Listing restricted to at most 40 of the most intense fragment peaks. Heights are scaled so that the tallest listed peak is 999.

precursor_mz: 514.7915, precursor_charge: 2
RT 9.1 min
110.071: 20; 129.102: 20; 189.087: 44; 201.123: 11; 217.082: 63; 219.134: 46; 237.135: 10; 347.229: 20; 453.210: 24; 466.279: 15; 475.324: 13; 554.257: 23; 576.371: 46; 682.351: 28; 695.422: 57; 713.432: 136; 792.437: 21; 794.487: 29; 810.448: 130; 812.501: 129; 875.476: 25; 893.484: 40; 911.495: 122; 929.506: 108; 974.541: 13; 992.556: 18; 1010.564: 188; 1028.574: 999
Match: SEVHTKKTV
ID confidence: high, 99%
Mods: none | Chemical formula: C44H77N13O15 | Mass error: +2.2 ppm | Cleavages seen: 7 of 8 | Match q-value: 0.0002 | Protein match: Desmin (DES, P17661) | Taxon: Homo sapiens | Measured neutral mass: 1027.568 Da | Order taken from the database: S1-E2
Assigned peaks:
ion	m/z
precursor	1028.574
y6	713.432
b7	810.448
y7	812.501
b8	911.495
b2	217.082
y6-H2O	695.422
y2	219.134
y5	576.371
a2	189.087
b8-H2O	893.484
y7-H2O	794.487
b6	682.351
b4	453.210
b5	554.257
b7-H2O	792.437
y3	347.229
imm(H)	110.071
VHTK internal	466.279
y4	475.324
y2-H2O	201.123
VH internal	237.135

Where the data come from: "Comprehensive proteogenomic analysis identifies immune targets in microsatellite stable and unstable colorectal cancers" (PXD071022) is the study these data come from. Species of origin: Homo sapiens. Conditions of this sample: material: primary tumor tissue (large intestine); clinical group: mucinous adenocarcinoma; extract: HLA class I peptides (W6/32 immunoprecipitation). Proteolytic digestion was not part of the sample preparation. Spectra from Orbitrap Ascend.